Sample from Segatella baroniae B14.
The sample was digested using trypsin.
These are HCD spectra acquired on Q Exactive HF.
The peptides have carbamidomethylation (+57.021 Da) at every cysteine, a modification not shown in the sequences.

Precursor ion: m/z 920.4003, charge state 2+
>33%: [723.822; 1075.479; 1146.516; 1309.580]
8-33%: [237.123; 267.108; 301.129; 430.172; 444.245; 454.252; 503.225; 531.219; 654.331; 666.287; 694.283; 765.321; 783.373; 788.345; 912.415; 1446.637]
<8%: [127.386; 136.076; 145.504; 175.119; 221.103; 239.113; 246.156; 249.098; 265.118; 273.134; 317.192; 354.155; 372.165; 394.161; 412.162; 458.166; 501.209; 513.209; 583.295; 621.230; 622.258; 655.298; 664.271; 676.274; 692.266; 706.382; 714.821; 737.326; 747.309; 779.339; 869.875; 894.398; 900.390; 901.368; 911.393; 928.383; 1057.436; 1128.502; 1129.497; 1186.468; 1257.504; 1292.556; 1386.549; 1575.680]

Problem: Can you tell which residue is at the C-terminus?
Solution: Residue: arginine (R).

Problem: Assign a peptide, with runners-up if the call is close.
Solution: TYEHYAYEEAEHAAR - almost certain, 99%

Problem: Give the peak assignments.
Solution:
- 136.076: immonium Y
- 175.119: y1
- 237.123: a2
- 239.113: EH-28 internal
- 246.156: y2
- 249.098: EH-18 internal
- 265.118: b2
- 267.108: EH internal
- 273.134: HY-28 internal
- 301.129: HY internal
- 317.192: y3
- 372.165: HYA internal
- 394.161: b3
- 412.162: YEH-18 internal
- 430.172: YEH internal
- 454.252: y4
- 501.209: EHYA internal
- 503.225: a4
- 513.209: b4-18
- 531.219: b4
- 583.295: y5
- 654.331: y6
- 655.298: y11(2+)
- 666.287: a5
- 676.274: b5-18
- 694.283: b5
- 714.821: y12-18(2+)
- 723.822: y12(2+)
- 737.326: a6
- 747.309: b6-18
- 765.321: b6
- 779.339: y13-18(2+)
- 783.373: y7
- 788.345: y13(2+)
- 869.875: y14(2+)
- 894.398: y8-18
- 900.390: a7
- 911.393: precursor-18(2+)
- 912.415: y8
- 928.383: b7
- 1075.479: y9
- 1128.502: y10-18
- 1129.497: y10-17
- 1146.516: y10
- 1186.468: b9
- 1257.504: b10
- 1292.556: y11-17
- 1309.580: y11
- 1386.549: b11
- 1446.637: y12
- 1575.680: y13

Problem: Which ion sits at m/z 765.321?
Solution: You are looking at b6 at m/z 765.321, which corresponds to the first 6 residues (TYEHYA), charge 1+.

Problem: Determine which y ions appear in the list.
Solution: y1, y2, y3, y4, y5, y6, y7, y8, y9, y10, y11, y12, y13 and y14.

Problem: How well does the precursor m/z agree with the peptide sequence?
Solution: The m/z should be 920.4003 in theory, so the error is 0.0 ppm.